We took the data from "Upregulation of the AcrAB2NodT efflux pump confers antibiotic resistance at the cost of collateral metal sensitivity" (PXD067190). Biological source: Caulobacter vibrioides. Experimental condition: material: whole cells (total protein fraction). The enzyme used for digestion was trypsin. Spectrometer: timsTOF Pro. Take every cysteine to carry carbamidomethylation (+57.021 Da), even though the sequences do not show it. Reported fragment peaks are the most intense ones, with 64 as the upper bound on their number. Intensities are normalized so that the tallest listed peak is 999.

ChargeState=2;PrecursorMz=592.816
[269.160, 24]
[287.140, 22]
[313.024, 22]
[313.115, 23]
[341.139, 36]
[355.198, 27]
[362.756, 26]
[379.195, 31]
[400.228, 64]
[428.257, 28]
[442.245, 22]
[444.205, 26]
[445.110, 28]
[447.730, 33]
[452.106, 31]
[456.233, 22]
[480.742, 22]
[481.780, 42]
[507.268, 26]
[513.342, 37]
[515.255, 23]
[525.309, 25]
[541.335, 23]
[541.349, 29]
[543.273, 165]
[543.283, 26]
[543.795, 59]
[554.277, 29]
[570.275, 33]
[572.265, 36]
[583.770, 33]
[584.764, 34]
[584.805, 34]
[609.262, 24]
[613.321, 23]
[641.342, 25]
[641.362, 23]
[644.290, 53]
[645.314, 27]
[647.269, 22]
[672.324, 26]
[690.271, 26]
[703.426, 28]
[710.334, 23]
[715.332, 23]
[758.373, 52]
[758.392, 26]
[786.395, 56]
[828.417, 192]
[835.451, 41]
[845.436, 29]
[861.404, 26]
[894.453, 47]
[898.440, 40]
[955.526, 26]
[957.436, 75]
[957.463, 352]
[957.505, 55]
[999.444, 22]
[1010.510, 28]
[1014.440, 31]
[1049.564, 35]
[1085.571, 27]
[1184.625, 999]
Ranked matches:
1. VKEAIEDPQR - 0.70
2. VKEALEDPQR - 0.30
Assigned peaks (top candidate): 1184.625 = prec; 957.463 = y_8; 828.417 = y_7; 400.228 = y_3; 644.290 = y_5; 513.342 = a_5; 379.195 = y_6++; 1010.510 = b_9; 428.257 = b_4; 1085.571 = y_9; 543.283 = y_9++; 515.255 = y_4; 541.335 = b_5